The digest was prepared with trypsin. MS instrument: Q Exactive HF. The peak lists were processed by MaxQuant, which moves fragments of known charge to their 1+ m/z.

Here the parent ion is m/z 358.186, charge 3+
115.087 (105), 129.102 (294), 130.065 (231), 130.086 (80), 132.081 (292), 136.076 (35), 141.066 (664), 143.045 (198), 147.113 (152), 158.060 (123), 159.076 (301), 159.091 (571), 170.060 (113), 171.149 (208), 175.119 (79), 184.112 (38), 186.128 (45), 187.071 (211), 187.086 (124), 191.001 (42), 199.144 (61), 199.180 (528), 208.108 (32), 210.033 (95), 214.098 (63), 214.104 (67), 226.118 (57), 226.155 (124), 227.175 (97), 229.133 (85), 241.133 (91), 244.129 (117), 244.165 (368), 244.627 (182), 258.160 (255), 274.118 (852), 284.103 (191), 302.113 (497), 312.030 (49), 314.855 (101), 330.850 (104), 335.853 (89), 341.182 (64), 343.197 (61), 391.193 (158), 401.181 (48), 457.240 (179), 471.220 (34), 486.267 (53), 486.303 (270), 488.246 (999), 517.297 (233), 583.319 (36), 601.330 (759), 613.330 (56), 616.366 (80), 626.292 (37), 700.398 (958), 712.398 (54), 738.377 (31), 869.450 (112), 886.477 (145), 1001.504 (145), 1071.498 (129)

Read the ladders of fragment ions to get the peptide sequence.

For the precursor at m/z 358.186 in charge state 3+, the neutral mass is 1071.536 Da.

y series, read from the C-terminus, beginning at water plus a proton (19.018):
y1 147.113: +128.095 = K
y2 244.165: +97.052 = P
y4 486.303: +242.138 = a gap that may be E + L/I, or K + N (this step gives no order)
y5 601.330: +115.027 = D
y6 700.398: +99.068 = V
y7 886.477: +186.079 = W
y8 1001.504: +115.027 = D
Spacing between the final y ion and MH+: 71.04 = A

Together the steps give ADWVD[gap 242.138]PK, with each open stretch written as its mass.

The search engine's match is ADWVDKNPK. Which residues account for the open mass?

242.138: KN, 242.138 by calculation
The whole peptide comes to 1071.535 Da, against 1071.536 measured.

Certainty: 99%
Fragment matches: 129.102 (y1-H2O), 130.086 (y1-NH3), 147.113 (y1), 159.076 (a2), 159.091 (W immonium), 187.071 (b2), 226.155 (y2-H2O), 244.165 (y2), 341.182 (y3-NH3), 343.197 (VDK internal), 401.181 (DWV internal), 457.240 (VDKN internal), 486.303 (y4), 583.319 (y5-H2O), 601.330 (y5), 700.398 (y6), 869.450 (y7-NH3), 886.477 (y7), 1001.504 (y8)